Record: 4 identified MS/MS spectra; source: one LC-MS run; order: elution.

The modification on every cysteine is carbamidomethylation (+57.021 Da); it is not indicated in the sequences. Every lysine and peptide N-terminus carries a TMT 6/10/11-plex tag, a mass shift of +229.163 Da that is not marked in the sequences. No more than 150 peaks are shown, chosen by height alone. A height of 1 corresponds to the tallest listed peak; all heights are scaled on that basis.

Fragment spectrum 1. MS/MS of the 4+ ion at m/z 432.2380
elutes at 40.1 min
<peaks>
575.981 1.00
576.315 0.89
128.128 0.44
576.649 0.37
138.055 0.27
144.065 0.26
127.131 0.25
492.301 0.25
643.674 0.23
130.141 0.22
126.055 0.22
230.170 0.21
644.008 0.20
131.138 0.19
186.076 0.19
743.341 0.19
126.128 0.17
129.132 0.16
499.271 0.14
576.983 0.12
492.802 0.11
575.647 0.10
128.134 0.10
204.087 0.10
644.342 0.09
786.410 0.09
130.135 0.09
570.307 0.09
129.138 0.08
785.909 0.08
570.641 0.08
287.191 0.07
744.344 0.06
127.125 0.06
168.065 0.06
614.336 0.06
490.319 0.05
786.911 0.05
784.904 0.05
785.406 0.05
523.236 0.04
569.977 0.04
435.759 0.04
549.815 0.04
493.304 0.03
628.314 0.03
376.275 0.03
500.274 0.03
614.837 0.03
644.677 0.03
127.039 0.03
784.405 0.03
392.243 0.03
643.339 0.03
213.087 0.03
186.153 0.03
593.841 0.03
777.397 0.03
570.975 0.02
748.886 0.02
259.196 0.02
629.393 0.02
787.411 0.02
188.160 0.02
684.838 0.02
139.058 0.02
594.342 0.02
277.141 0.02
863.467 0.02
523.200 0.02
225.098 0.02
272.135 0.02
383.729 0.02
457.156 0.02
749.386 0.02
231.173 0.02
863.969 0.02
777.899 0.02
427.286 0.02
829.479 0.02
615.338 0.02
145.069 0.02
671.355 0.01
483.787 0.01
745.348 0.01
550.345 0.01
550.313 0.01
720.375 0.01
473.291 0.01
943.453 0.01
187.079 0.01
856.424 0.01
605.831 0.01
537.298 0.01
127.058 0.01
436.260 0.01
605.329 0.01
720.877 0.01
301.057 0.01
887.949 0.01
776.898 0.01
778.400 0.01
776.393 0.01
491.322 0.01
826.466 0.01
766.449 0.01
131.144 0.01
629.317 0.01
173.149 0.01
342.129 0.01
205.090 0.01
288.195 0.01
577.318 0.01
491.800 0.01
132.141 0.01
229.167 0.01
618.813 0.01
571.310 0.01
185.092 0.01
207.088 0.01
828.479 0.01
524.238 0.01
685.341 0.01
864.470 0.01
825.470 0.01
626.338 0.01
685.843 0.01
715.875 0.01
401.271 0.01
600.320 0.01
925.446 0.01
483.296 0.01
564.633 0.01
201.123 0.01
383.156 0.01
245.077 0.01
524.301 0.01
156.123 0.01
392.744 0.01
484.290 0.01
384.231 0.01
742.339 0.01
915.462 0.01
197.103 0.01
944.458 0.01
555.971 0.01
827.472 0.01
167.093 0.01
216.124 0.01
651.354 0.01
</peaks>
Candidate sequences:
1) GPDEDLSHRNK, 99%
Monoisotopic mass: 1724.9211 Da
Cleavages seen: 8 of 10
Peptide ends: one end was not made by the enzyme
Residues the ladder does not order: P2-D3, H8-R9
Assignments: [(126.128, "reporter"), (127.125, "reporter"), (127.131, "reporter"), (128.128, "reporter"), (128.134, "reporter"), (129.132, "reporter"), (129.138, "reporter"), (130.135, "reporter"), (130.141, "reporter"), (131.138, "reporter"), (131.144, "reporter"), (132.141, "reporter M+1"), (230.170, "cleaved tag"), (231.173, "cleaved tag M+1"), (259.196, "a1"), (287.191, "b1"), (288.195, "b1 M+1"), (342.129, "internal-PDE"), (376.275, "y1"), (383.729, "y4-NH3++"), (384.231, "y4-NH3++ M+1"), (392.243, "y4++"), (392.744, "y4++ M+1"), (435.759, "y5++"), (436.260, "y5++ M+1"), (457.156, "internal-PDED"), (473.291, "y2-NH3"), (483.296, "y6-H2O++"), (483.787, "y6-NH3++"), (484.290, "y6-NH3++ M+1"), (490.319, "y2"), (491.322, "y2 M+1"), (492.301, "y6++"), (492.802, "y6++ M+1"), (493.304, "y6++ M+2"), (499.271, "b3"), (500.274, "b3 M+1"), (549.815, "y7++"), (550.313, "y7++ M+1"), (575.981, "precursor+++"), (576.315, "precursor+++ M+1"), (576.649, "precursor+++ M+2"), (576.983, "precursor+++ M+3"), (600.320, "a4"), (605.329, "y8-H2O++"), (605.831, "y8-H2O++ M+1"), (614.336, "y8++"), (614.837, "y8++ M+1"), (615.338, "y8++ M+2"), (618.813, "b9++"), (628.314, "b4"), (629.317, "b4 M+1"), (629.393, "y3-NH3"), (720.375, "y10++"), (720.877, "y10++ M+1"), (743.341, "b5"), (744.344, "b5 M+1"), (745.348, "b5 M+2"), (766.449, "y4-NH3"), (856.424, "b6"), (863.467, "precursor++"), (863.969, "precursor++ M+1"), (864.470, "precursor++ M+2"), (915.462, "a7"), (925.446, "b7-H2O"), (943.453, "b7"), (944.458, "b7 M+1")]

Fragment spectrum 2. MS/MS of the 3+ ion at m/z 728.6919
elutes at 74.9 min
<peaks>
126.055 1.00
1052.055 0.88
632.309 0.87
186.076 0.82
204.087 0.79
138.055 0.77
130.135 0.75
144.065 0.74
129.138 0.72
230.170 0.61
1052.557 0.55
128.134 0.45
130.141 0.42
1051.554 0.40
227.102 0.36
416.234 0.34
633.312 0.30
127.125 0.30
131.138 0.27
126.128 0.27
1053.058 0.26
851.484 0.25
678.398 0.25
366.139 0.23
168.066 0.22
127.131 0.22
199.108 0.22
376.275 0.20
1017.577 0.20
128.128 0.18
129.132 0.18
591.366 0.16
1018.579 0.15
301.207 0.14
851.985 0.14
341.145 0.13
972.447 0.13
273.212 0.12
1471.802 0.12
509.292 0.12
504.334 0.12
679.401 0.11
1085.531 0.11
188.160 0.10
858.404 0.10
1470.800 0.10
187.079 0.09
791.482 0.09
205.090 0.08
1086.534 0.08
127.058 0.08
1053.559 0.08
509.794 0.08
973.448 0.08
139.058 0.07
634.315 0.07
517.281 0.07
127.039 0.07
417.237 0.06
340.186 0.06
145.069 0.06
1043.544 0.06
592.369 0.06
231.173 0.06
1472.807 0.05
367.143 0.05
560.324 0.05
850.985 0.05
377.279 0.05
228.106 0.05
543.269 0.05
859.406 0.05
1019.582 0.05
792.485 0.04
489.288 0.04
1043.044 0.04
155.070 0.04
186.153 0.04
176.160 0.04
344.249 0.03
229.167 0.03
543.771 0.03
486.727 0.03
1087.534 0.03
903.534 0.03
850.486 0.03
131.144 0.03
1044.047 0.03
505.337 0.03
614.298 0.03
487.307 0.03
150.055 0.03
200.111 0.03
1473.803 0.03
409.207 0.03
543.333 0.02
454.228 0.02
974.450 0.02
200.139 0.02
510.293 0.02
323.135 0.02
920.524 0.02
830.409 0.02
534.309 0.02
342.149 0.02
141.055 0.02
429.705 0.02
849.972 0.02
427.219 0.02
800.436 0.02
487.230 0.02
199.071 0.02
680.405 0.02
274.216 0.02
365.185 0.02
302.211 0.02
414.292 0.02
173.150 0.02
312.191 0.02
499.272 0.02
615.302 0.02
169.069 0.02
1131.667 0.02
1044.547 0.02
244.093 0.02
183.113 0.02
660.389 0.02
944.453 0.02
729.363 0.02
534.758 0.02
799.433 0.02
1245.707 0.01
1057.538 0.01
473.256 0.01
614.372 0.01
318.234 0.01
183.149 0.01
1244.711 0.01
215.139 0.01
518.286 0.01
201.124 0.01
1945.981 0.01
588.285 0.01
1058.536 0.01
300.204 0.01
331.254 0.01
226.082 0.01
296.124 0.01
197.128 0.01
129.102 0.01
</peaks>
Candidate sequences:
1) ADTDPENLPEIS[Phospho]SQK picked at isotope +2, 90%
Monoisotopic mass: 2181.0608 Da
Cleavages seen: 10 of 14
Residues the ladder does not order: P5-E6, P9-S12
Assignments: [(126.128, "reporter"), (127.125, "reporter"), (127.131, "reporter"), (128.128, "reporter"), (128.134, "reporter"), (129.132, "reporter"), (129.138, "reporter"), (130.135, "reporter"), (130.141, "reporter"), (131.138, "reporter"), (131.144, "reporter"), (230.170, "cleaved tag"), (231.173, "cleaved tag M+1"), (273.212, "a1"), (274.216, "a1 M+1"), (301.207, "b1"), (302.211, "b1 M+1"), (323.135, "internal-PEN-H2O"), (340.186, "internal-LPE"), (341.145, "internal-PEN"), (342.149, "internal-PEN M+1"), (376.275, "y1"), (377.279, "y1 M+1"), (416.234, "b2"), (417.237, "b2 M+1"), (427.219, "y5-H2O++"), (454.228, "internal-PENL"), (487.307, "y2-NH3"), (489.288, "a3"), (499.272, "b3-H2O"), (504.334, "y2"), (505.337, "y2 M+1"), (517.281, "b3"), (518.286, "b3 M+1"), (591.366, "y3"), (592.369, "y3 M+1"), (614.298, "b4-H2O"), (615.302, "b4-H2O M+1"), (632.309, "b4"), (633.312, "b4 M+1"), (634.315, "b4 M+2"), (660.389, "y4-H3PO4"), (830.409, "a6"), (858.404, "b6"), (859.406, "b6 M+1"), (944.453, "a7"), (972.447, "b7"), (973.448, "b7 M+1"), (974.450, "b7 M+2"), (1057.538, "a8"), (1058.536, "a8 M+1"), (1085.531, "b8"), (1086.534, "b8 M+1"), (1087.534, "b8 M+2")]

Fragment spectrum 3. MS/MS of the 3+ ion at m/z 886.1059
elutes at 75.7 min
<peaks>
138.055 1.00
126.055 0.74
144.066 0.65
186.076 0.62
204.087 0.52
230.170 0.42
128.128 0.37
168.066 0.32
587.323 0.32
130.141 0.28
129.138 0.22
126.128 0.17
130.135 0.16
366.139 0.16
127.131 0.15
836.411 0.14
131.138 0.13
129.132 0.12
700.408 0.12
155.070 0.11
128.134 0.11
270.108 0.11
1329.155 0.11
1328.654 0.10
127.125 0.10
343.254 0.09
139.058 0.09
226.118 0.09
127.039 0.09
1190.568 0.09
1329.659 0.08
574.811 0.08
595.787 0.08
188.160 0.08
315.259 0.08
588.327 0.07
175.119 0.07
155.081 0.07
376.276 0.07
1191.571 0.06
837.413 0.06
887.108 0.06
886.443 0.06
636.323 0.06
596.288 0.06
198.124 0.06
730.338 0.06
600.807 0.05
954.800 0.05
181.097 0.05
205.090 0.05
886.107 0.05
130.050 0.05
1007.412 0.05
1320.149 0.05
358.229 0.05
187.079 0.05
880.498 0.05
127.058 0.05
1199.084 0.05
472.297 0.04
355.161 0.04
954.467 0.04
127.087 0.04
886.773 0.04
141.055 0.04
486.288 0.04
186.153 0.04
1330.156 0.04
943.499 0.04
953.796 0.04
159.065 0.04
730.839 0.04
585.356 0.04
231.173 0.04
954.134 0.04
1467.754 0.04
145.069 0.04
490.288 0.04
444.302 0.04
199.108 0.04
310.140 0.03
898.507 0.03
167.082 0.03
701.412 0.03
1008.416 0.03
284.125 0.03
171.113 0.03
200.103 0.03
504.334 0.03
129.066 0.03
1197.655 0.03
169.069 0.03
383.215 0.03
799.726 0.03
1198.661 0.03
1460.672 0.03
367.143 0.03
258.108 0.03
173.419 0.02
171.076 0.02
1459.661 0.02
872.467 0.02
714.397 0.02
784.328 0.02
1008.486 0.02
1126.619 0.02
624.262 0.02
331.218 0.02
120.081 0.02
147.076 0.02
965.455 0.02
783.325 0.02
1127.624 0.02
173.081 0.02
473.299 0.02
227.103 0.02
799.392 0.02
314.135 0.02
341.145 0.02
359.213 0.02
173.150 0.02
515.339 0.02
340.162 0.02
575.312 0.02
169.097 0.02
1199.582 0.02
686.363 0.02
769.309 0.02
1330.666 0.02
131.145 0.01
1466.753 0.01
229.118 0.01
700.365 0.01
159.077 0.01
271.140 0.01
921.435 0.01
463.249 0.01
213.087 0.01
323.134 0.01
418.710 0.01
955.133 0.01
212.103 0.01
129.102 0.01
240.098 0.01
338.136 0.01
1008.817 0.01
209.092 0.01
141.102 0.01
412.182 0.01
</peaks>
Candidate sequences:
1) LEDLPTVEAPGDPQEPQNNAHR, 90%
Monoisotopic mass: 2655.3092 Da
Cleavages seen: 12 of 21
Residues the ladder does not order: P5-T6, V7-E8, P10-D12, P13-Q14, P16-N19, A20-H21
Assignments: [(126.128, "reporter"), (127.125, "reporter"), (127.131, "reporter"), (128.128, "reporter"), (128.134, "reporter"), (129.132, "reporter"), (129.138, "reporter"), (130.135, "reporter"), (130.141, "reporter"), (131.138, "reporter"), (131.145, "reporter"), (175.119, "y1"), (230.170, "cleaved tag"), (231.173, "cleaved tag M+1"), (315.259, "a1"), (343.254, "b1"), (383.215, "y3"), (418.710, "y7++"), (444.302, "a2"), (472.297, "b2"), (473.299, "b2 M+1"), (587.323, "b3"), (588.327, "b3 M+1"), (595.787, "y10++"), (596.288, "y10++ M+1"), (700.408, "b4"), (701.412, "b4 M+1"), (730.338, "y13++"), (730.839, "y13++ M+1"), (836.411, "y7"), (837.413, "y7 M+1"), (880.498, "b6-H2O"), (886.107, "precursor+++"), (886.443, "precursor+++ M+1"), (886.773, "precursor+++ M+2"), (887.108, "precursor+++ M+3"), (898.507, "b6"), (965.455, "y8"), (1126.619, "b8"), (1127.624, "b8 M+1"), (1190.568, "y10"), (1191.571, "y10 M+1"), (1197.655, "b9"), (1198.661, "b9 M+1"), (1328.654, "precursor++"), (1329.155, "precursor++ M+1"), (1329.659, "precursor++ M+2"), (1330.156, "precursor++ M+3"), (1459.661, "y13"), (1460.672, "y13 M+1"), (1466.753, "b12")]

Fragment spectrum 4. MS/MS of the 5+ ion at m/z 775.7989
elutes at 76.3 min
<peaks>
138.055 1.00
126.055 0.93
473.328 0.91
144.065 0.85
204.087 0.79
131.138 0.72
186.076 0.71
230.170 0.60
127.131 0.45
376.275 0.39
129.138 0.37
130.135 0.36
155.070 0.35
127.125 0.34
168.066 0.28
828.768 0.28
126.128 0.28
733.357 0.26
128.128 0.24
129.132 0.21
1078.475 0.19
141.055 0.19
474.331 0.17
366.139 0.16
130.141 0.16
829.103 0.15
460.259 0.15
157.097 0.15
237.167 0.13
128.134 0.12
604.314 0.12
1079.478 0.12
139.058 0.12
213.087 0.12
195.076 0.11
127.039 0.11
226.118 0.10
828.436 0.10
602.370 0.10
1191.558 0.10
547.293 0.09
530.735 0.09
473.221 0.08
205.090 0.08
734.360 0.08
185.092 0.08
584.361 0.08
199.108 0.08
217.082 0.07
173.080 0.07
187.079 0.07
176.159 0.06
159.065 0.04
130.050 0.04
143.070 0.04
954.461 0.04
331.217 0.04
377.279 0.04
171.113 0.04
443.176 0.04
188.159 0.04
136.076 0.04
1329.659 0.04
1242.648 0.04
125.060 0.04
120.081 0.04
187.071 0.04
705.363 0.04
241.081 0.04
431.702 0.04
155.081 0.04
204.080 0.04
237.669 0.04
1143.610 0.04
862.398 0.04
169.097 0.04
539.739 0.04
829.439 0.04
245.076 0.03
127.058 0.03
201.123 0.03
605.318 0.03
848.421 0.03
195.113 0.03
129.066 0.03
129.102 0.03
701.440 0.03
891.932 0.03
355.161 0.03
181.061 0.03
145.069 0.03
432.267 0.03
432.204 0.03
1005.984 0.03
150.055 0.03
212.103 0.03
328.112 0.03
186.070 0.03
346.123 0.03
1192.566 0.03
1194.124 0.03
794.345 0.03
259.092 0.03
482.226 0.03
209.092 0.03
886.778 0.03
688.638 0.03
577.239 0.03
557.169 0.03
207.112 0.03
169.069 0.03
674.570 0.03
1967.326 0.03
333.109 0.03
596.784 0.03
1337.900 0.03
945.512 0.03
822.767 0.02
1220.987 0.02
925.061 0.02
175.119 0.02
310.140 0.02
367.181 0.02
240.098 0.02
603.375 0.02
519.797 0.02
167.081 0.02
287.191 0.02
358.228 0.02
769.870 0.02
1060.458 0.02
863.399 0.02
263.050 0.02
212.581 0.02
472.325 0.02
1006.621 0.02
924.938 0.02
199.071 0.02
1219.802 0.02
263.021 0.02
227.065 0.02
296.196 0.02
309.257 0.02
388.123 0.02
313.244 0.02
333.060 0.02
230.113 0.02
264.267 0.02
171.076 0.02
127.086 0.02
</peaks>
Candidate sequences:
1) TESGEETDLISPPQEEVKSSEPTEDVEPK picked at isotope +1, 98%
Monoisotopic mass: 3872.9511 Da
Cleavages seen: 15 of 28
Residues the ladder does not order: T7-D8, I10-S11, P12-E21, P22-T23, E24-D25
Assignments: [(126.128, "reporter"), (127.125, "reporter"), (127.131, "reporter"), (128.128, "reporter"), (128.134, "reporter"), (129.132, "reporter"), (129.138, "reporter"), (130.135, "reporter"), (130.141, "reporter"), (131.138, "reporter"), (230.170, "cleaved tag"), (237.167, "y2++"), (237.669, "y2++ M+1"), (328.112, "internal-ETD-H2O"), (331.217, "b1"), (346.123, "internal-ETD"), (355.161, "internal-PQE"), (376.275, "y1"), (377.279, "y1 M+1"), (432.267, "a2"), (443.176, "internal-PTED"), (460.259, "b2"), (473.328, "y2"), (474.331, "y2 M+1"), (547.293, "b3"), (584.361, "y3-H2O"), (602.370, "y3"), (603.375, "y3 M+1"), (604.314, "b4"), (605.318, "b4 M+1"), (701.440, "y4"), (705.363, "a5"), (733.357, "b5"), (734.360, "b5 M+1"), (828.436, "y18+++"), (828.768, "y18+++ M+1"), (829.103, "y18+++ M+2"), (829.439, "y18+++ M+3"), (862.398, "b6"), (863.399, "b6 M+1"), (945.512, "y6"), (1060.458, "b8-H2O"), (1078.475, "b8"), (1079.478, "b8 M+1"), (1143.610, "y8"), (1191.558, "b9"), (1192.566, "b9 M+1")]

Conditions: Source species: Homo sapiens. The study asks which biological pathways depend on each of the three main O-glycan initiating enzymes (GalNAc-T1, T2, T3) in keratinocytes. Isogenic HaCaT knockout lines were compared with wild type using transcriptomics, phosphoproteomics and differential O-glycoproteomics. These runs are high pH fractions of one TMT10plex-labelled mix of wild type and knockout clones, enriched for O-glycopeptides by Jacalin lectin. The sample: run type: fraction series; strain: HaCaT; material: keratinocyte cell line; extract: Jacalin lectin enriched desialylated O-glycopeptides; method: TMT10plex, Orbitrap Fusion, HCD/ETD; mixed conditions: wild type, GALNT1 knockout, GALNT2 knockout, GALNT3 knockout (three clones each); fraction: high pH fraction 2. Digestion protease: trypsin.